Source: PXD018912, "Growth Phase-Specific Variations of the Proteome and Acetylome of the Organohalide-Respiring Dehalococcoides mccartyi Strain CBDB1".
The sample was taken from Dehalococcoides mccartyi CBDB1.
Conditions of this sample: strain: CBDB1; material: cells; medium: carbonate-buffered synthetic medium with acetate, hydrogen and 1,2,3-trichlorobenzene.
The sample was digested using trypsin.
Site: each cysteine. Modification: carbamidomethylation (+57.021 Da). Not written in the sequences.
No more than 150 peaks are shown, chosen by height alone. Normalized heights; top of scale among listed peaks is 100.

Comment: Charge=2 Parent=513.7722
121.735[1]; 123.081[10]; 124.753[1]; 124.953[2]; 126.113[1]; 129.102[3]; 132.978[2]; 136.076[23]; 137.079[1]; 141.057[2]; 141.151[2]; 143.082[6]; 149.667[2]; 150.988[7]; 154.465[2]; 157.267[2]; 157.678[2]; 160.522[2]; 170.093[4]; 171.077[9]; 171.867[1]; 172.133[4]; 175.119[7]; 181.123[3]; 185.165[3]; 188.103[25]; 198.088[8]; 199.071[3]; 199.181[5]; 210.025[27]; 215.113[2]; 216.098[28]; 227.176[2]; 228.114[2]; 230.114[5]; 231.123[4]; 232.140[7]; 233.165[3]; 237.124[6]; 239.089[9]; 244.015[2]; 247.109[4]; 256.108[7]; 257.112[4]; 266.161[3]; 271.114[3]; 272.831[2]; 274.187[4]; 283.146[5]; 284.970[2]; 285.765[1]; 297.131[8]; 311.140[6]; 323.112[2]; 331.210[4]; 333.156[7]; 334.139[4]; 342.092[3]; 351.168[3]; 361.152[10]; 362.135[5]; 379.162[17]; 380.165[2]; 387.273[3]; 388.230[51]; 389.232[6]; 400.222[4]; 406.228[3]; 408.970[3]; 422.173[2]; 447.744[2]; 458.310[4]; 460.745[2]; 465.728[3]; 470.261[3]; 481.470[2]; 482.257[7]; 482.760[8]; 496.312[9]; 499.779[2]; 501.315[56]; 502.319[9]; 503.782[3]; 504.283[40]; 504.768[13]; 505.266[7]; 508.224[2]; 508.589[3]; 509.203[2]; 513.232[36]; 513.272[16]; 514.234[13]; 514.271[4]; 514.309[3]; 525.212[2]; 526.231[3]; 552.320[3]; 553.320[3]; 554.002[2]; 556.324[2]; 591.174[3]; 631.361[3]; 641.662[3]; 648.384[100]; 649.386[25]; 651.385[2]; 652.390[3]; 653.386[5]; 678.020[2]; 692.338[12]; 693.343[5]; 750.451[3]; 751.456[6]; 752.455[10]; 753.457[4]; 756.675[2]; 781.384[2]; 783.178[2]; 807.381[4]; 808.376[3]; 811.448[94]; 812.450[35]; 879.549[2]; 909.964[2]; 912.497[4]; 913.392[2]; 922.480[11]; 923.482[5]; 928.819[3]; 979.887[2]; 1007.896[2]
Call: NTYFIGVGR
Certainty: high
Matched intensity: 55%; Cleavages seen: 8 of 8; Protein: Small ribosomal subunit protein uS9 (rpsI, Q3ZZP2); Protein positions: 5-13; Order not shown by the fragments: none
Matched peaks: 175.119 -> y1 +R | 232.140 -> y2 +G | 331.210 -> y3 +V | 388.230 -> y4 +G | 501.315 -> y5 +I | 648.384 -> y6 +F | 811.448 -> y7 +Y | 406.228 -> y7^2 | 912.497 -> y8 +T | 216.098 -> b2 +NT | 379.162 -> b3 +Y | 526.231 -> b4 +F | 215.113 -> y2-NH3 | 631.361 -> y6-NH3 | 447.744 -> y8-H2O^2 | 198.088 -> b2-H2O | 199.071 -> b2-NH3 | 361.152 -> b3-H2O | 362.135 -> b3-NH3 | 508.224 -> b4-H2O | 509.203 -> b4-NH3 | 188.103 -> a2 | 351.168 -> a3 | 504.768 -> prec-H2O^2 | 283.146 -> internal YF-CO | 311.140 -> internal YF | 136.076 -> imm. Y | 137.079 -> imm. Y isotope | 380.165 -> b3 isotope | 389.232 -> y4 isotope | 502.319 -> y5 isotope | 505.266 -> prec-H2O^2 isotope | 649.386 -> y6 isotope | 812.450 -> y7 isotope